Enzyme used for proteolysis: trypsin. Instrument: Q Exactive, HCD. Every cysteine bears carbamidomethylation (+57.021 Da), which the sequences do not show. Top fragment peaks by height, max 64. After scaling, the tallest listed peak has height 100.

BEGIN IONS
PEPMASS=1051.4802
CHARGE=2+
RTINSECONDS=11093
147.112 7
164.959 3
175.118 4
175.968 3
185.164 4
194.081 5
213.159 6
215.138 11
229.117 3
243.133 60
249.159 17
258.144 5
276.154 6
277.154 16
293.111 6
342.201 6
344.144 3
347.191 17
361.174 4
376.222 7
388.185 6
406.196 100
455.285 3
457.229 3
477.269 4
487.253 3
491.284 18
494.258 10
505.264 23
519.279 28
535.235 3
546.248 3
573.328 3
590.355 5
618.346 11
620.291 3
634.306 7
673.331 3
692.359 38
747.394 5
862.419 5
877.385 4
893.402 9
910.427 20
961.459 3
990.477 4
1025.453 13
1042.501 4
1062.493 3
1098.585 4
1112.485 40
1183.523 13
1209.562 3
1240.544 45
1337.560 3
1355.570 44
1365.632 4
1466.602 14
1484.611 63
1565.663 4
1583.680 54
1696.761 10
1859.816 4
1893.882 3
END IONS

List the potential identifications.
IEYIVEDGASDW[Dioxidation]PTFAEK
Confidence in the match: high

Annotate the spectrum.
147.11	y1
185.16	int. IV-CO
213.16	int. IV
215.14	a2
229.12	int. VE
243.13	b2
249.16	int. YI-CO
258.14	y2-H2O
276.15	y2
277.15	int. YI
293.11	int. EY
342.20	int. IVE
344.14	int. VED
347.19	y3
376.22	int. YIV
388.19	b3-H2O
406.20	b3
457.23	int. IVED
491.28	a4
494.26	y4
505.26	int. EYIV
519.28	b4
590.36	a5
618.35	b5
692.36	y6
747.39	b6
862.42	b7
893.40	y7-NH3
910.43	y7
990.48	b9
1025.45	y8
1112.49	y9
1183.52	y10
1240.54	y11
1337.56	y12-H2O
1355.57	y12
1466.60	y13-H2O
1484.61	y13
1565.66	y14-H2O
1583.68	y14
1696.76	y15
1859.82	y16